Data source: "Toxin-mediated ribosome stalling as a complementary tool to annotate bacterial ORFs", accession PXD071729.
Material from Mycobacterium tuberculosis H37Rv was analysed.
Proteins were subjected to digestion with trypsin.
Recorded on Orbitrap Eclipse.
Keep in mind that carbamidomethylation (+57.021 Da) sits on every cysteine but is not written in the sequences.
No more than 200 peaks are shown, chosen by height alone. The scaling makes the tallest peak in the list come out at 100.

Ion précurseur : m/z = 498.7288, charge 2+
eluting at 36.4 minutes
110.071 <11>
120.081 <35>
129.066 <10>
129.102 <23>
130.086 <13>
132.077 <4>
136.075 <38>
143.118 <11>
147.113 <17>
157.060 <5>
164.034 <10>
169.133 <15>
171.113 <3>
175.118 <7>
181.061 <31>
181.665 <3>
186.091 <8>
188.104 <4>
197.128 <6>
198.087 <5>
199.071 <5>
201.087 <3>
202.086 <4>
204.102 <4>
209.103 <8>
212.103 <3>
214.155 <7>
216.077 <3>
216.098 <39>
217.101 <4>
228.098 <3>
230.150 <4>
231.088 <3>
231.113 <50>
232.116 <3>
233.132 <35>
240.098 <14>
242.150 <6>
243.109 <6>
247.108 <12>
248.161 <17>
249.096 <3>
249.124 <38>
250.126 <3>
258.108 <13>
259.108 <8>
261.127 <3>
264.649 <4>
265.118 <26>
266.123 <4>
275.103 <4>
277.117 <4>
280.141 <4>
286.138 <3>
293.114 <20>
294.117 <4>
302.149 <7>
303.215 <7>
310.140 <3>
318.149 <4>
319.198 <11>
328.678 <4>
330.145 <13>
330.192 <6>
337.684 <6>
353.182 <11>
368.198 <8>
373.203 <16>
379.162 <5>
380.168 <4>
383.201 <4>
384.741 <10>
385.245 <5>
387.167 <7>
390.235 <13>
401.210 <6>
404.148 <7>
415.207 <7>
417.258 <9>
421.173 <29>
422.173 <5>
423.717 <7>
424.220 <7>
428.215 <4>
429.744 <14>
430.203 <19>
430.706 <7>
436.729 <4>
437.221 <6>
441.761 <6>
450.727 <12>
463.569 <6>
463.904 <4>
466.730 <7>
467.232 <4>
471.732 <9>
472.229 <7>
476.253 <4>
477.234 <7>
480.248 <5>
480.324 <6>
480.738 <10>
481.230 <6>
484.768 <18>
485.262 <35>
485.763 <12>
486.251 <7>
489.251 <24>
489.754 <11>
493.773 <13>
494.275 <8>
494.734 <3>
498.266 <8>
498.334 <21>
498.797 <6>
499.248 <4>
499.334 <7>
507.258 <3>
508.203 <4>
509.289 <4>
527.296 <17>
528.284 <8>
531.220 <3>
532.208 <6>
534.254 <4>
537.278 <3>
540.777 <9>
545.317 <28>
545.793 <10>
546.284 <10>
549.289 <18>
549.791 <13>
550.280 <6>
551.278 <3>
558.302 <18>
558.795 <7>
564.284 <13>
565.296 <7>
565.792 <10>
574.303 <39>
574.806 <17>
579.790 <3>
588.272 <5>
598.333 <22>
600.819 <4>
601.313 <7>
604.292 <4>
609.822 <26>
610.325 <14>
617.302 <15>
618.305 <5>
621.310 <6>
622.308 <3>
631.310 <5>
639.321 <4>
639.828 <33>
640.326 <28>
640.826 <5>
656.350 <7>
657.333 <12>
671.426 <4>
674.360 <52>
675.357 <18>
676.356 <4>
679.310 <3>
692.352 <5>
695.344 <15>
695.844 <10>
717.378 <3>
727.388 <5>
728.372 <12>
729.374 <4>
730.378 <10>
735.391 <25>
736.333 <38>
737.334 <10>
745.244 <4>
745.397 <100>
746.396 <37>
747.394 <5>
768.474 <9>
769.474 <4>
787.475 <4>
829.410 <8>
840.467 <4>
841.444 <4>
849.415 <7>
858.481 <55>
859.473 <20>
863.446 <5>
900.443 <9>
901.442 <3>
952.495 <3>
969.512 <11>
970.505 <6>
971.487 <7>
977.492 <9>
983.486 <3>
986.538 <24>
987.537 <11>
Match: M[Oxidation]IGDGSCLK
Probability correct: 90%
Calculated mass: 995.4416 Da
Error: +1.4 ppm
Bond coverage: 6 of 8
Protein: Replicative DNA helicase DnaB (dnaB, P9WMR3)
Protein positions: 518-526
Residues whose order the peaks leave open: S6-L8
Identified fragments: y1-H2O 129.102, y1-NH3 130.086, y1 147.113, b2-CH4SO 197.128, a2 233.132, b2 261.127, b3 318.149, precursor-CH4SO 2+ 466.730, precursor-CH4SO 2+ 13C 467.232, y4-H2O 489.251, y4 507.258, y5 564.284, y6 679.310, y7 736.333, y7 13C 737.334, y8 849.415
Further peaks fit a co-eluting peptide: SQYEQLAEQNRK, charge 3, m/z 498.58; its peaks: b2 216.098, y2 303.215, b3 379.162, y3 417.258, b4 508.203, y4 545.317, y5 674.360, y6 745.397, y7 858.481, y8 986.538